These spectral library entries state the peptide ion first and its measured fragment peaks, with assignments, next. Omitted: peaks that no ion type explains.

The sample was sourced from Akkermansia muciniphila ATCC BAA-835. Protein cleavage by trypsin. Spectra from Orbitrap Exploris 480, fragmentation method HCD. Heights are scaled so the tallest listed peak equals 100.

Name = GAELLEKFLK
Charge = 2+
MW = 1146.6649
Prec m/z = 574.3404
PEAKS
1019.605/32 = y8
890.568/55 = y7
888.477/30 = b8
777.489/100 = y6
664.403/52 = y5
535.362/23 = y4
510.309/30 = y8²⁺
501.302/37 = y8-H2O²⁺
445.788/17 = y7²⁺
407.265/25 = y3
371.194/22 = b4
258.108/78 = b3
147.113/38 = y1
130.086/18 = y1-NH3
129.102/29 = y1-H2O
129.066/78 = b2
102.055/26 = immonium E
101.071/46 = a2
ID confidence: 0.99